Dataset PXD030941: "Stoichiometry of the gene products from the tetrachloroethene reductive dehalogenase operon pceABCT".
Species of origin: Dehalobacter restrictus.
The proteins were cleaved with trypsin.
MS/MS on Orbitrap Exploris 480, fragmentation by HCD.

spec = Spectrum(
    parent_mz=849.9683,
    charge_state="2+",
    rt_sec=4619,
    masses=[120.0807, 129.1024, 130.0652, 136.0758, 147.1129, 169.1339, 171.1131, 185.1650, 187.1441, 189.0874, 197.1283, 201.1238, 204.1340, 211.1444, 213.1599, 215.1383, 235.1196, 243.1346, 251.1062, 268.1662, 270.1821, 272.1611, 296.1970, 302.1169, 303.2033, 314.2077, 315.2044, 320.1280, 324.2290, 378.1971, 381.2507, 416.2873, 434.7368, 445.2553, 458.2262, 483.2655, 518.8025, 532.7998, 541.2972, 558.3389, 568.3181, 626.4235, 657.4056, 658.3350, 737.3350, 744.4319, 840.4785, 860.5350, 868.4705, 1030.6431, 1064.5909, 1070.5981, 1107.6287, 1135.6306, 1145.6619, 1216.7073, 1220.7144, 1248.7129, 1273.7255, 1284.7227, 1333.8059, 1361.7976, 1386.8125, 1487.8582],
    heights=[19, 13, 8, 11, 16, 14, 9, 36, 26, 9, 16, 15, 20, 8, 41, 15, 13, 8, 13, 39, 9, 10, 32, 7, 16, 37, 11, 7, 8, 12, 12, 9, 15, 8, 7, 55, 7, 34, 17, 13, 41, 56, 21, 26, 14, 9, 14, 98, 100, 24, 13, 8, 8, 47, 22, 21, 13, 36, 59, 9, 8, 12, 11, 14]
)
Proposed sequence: REQIMPLPVALISTM, 99%
Formula: C75H131N19O21S2; Intensity explained: 41%; Protein match: Flavin reductase family protein (GQ588_00230, A0A857DFZ5); Taxon: Dehalobacter restrictus; Measured neutral mass: 1697.922 Da; Peptide ends: one end was not made by the enzyme
Fragment matches: 868.47 (b7); 483.27 (b8^2); 1135.63 (b10); 568.32 (b10^2); 268.17 (int(PVA)); 314.21 (int(LIS)); 1248.71 (b11); 532.80 (b9^2); 296.20 (int(LIS-H2O)); 658.34 (b5); 434.74 (b7^2); 840.48 (a7); 1220.71 (a11); 251.11 (y2); 1064.59 (b9); 1361.80 (b12); 381.25 (int(LPVA)); 1333.81 (a12); 1107.63 (a10); 320.13 (y3-H2O)